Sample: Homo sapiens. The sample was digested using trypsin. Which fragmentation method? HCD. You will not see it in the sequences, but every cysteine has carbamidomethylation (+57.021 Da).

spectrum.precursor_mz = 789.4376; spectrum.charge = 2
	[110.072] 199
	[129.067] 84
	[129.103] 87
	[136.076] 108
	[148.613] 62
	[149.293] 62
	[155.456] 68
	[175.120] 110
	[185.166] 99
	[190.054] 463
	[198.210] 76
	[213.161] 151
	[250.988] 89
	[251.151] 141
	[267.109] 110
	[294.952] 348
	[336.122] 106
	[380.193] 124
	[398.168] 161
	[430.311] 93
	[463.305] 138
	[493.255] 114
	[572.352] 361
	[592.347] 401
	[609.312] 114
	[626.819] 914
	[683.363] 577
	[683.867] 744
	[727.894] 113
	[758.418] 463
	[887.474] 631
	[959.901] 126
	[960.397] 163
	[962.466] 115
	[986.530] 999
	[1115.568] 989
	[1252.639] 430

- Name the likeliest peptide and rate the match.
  {"IVLHEVEADVAQVR": "firm"}

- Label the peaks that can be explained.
  * 110.07 = imm(H)
* 175.12 = y1
* 185.17 = a2
* 213.16 = b2
* 251.15 = internal LH
* 267.11 = internal HE
* 380.19 = internal LHE
* 463.31 = b4
* 572.35 = y5
* 592.35 = b5
* 626.82 = y11 2+
* 683.36 = y12 2+
* 683.87 = y12 2+ isotope
* 758.42 = y7
* 986.53 = y9
* 1115.57 = y10
* 1252.64 = y11

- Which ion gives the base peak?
  Peak at m/z 986.530, assigned y9: the last 9 residues (VEADVAQVR), charge 1+.

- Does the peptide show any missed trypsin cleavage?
  It has none.